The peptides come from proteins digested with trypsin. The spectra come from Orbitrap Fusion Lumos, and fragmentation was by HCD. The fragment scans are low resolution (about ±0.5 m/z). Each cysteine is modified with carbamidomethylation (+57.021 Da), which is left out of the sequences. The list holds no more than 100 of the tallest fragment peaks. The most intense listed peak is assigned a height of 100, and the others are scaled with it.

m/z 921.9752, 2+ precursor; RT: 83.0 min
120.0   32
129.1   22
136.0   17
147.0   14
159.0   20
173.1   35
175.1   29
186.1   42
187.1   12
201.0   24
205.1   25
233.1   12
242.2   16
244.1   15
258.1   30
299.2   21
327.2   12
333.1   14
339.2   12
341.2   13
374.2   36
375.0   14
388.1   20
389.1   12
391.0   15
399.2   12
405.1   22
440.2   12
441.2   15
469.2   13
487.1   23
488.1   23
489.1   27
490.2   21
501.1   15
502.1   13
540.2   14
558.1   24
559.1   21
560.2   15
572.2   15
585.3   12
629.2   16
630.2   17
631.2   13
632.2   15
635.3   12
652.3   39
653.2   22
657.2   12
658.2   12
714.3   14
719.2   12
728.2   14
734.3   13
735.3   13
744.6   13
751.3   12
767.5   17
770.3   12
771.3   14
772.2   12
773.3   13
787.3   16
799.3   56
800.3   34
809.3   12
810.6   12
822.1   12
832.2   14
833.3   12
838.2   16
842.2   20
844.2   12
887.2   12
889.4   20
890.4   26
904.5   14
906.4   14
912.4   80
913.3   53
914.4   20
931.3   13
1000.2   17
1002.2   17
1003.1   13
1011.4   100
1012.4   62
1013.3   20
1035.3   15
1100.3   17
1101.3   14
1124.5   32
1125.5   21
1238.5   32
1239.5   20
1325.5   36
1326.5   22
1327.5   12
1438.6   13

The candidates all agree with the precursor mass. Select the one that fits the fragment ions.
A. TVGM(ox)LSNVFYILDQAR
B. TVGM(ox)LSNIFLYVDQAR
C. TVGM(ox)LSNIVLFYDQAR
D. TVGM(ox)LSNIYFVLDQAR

Answer: C
Compare the matched b and y ions: 12 for A, 15 for B, 18 for C and 14 for D.

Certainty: 0.99
Annotated peaks: immonium F at 120.0, immonium Y at 136.0, a2 at 173.1, y1 at 175.1, b2 at 201.0, b3 at 258.1, y3 at 374.2, b4 at 405.1, y4 at 489.1, y5 at 652.3, y5 isotope at 653.2, b7 at 719.2, y6 at 799.3, y6 isotope at 800.3, y7 at 912.4, y8 at 1011.4, y8 isotope at 1012.4, y9 at 1124.5, y9 isotope at 1125.5, y10 at 1238.5, y10 isotope at 1239.5, y11 at 1325.5, y11 isotope at 1326.5, y12 at 1438.6